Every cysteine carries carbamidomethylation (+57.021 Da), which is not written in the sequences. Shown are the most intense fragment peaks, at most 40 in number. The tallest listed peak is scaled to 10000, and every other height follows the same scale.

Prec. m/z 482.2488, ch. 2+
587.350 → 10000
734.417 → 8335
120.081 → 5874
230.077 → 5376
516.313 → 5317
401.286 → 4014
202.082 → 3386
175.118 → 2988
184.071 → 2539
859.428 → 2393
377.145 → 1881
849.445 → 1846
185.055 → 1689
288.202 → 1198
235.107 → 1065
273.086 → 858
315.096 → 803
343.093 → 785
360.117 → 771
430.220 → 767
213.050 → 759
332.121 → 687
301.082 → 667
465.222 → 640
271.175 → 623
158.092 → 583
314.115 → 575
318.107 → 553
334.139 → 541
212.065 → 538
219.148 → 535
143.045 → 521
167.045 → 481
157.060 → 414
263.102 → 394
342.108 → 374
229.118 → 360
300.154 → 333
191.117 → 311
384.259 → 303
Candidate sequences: {"NDFADLLR": 0.99}
Formula: C42H66N12O14
Calculated mass: 962.4821 Da
Error: +0.9 ppm
Matched intensity: 78%
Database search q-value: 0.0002
Source protein: Uncharacterized protein (AXG93_412s1270, A0A176VMU1)
Protein positions: 219-226
Taxon: Marchantia polymorpha
Measured neutral mass: 962.483 Da
Peaks accounted for: 120.08 = imm F, 158.09 = y1-NH3, 175.12 = y1, 202.08 = a2, 212.07 = b2-H2O, 213.05 = b2-NH3, 229.12 = internal DL, 230.08 = b2, 235.11 = internal DF-CO, 263.10 = internal DF, 271.18 = y2-NH3, 288.20 = y2, 300.15 = internal ADL, 334.14 = internal DFA, 360.12 = b3-NH3, 377.15 = b3, 384.26 = y3-NH3, 401.29 = y3, 516.31 = y4, 587.35 = y5, 734.42 = y6, 849.45 = y7

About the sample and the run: This sample is of Marchantia polymorpha origin. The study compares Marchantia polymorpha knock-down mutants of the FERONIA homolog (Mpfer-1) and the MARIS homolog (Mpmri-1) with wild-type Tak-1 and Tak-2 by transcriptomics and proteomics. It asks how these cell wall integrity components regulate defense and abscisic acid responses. Cleaved with trypsin. Tandem mass spectra were obtained on Q Exactive Plus by means of HCD fragmentation.